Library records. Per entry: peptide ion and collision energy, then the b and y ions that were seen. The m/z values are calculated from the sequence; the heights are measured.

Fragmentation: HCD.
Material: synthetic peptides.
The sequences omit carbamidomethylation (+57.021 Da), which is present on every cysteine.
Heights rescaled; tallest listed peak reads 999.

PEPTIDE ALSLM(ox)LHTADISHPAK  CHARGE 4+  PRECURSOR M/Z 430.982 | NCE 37
147.11		350 y1
185.13		240 b2
218.15		240 y2
226.63		30 y4++
270.15		20 y5++
272.16		10 b3
315.20		999 y3
326.69		20 y6++
384.21		10 y7++
452.26		80 y4
538.78		170 y10++
539.29		220 y5
595.32		30 y11++
652.38		100 y6
668.84		50 y12++
767.40		100 y7
838.44		160 y8
939.49		210 y9
1076.55		70 y10

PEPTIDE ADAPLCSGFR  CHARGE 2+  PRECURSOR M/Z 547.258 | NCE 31
175.12		30 y1
187.07		210 b2
258.11		80 b3
322.19		10 y2
355.16		30 b4
370.18		20 y6++
379.21		50 y3
418.71		999 y7++
454.23		250 y8++
466.24		150 y4
468.25		20 b5
626.27		480 y5
739.36		320 y6
836.41		659 y7
907.45		100 y8
1022.47		20 y9

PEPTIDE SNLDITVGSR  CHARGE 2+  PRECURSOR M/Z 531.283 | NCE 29
175.12		30 y1
202.08		879 b2
262.15		20 y2
315.17		130 b3
319.17		260 y3
418.24		240 y4
430.19		170 b4
430.75		20 y8++
519.29		909 y5
543.28		20 b5
632.37		689 y6
743.39		10 b7
747.40		999 y7
860.48		579 y8

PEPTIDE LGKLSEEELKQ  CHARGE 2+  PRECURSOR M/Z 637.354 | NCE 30
171.11		95 b2
299.21		729 b3
388.26		351 y3
412.29		999 b4
499.32		257 b5
517.30		175 y4
552.30		486 y9++
580.81		985 y10++
646.34		135 y5
757.41		257 b7
775.38		203 y6
862.42		904 y7
886.45		554 b8
975.50		607 y8
1160.62		149 y10

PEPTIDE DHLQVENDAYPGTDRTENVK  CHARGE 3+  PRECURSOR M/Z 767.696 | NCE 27
147.11		105 y1
253.09		999 b2
366.18		579 b3
373.71		105 y6++
476.21		105 b8++
494.24		315 b4
558.79		736 y10++
593.30		210 b5
640.32		105 y11++
675.84		210 y12++
722.35		105 b6
733.35		105 y13++
790.37		158 y14++
854.89		421 y15++
904.43		473 y16++
951.42		158 b8
968.46		631 y17++
971.43		53 b17++
1022.45		315 b9
1025.00		736 y18++
1028.45		105 b18++
1077.99		105 b19++
1116.56		473 y10
1185.52		158 b10

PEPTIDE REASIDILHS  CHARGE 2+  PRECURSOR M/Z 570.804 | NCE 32
243.11		500 y2
356.19		70 y3
444.22		20 b4
469.28		40 y4
518.28		120 b9++
557.30		20 b5
672.33		759 b6
697.39		20 y6
784.42		30 y7
785.42		549 b7
898.50		999 b8

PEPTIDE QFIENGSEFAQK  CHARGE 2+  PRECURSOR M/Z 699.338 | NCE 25
147.11		240 y1
275.17		190 y2
276.13		699 b2
346.21		290 y3
389.22		370 b3
440.71		20 y8++
493.28		270 y4
505.23		70 y9++
518.26		90 b4
561.77		120 y10++
622.32		150 y5
632.30		40 b5
635.31		40 y11++
689.33		10 b6
709.35		210 y6
766.37		739 y7
880.42		909 y8
905.40		20 b8
1009.46		999 y9
1052.47		10 b9
1122.54		729 y10
1251.56		20 b11
1269.61		70 y11

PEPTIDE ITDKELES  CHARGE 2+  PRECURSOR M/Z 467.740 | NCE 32
106.05		639 y1
215.14		500 b2
235.09		90 y2
458.26		180 b4
587.30		989 b5
605.31		180 y5
700.39		200 b6
720.34		549 y6
821.39		999 y7
829.43		160 b7

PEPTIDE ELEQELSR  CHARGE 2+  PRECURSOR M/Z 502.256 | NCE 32
175.12		200 y1
243.13		240 b2
262.15		809 y2
316.67		40 y5++
372.18		30 b3
375.24		689 y3
500.24		10 b4
504.28		859 y4
632.34		929 y5
761.38		999 y6
874.46		40 y7

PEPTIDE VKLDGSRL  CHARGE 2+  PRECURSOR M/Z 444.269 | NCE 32
132.10		20 y1
228.17		100 b2
341.25		40 b3
375.24		10 y3
394.73		310 y7++
432.26		400 y4
547.28		529 y5
660.37		999 y6
788.46		60 y7

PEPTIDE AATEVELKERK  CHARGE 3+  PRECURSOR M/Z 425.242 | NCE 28
143.08		250 b2
147.11		10 y1
244.13		20 b3
280.68		10 y4++
303.21		40 y2
337.22		120 y5++
401.74		40 y6++
432.26		70 y3
451.28		300 y7++
515.80		210 y8++
560.35		70 y4
566.32		999 y9++
601.84		290 y10++
673.44		50 y5
802.48		60 y6
901.55		40 y7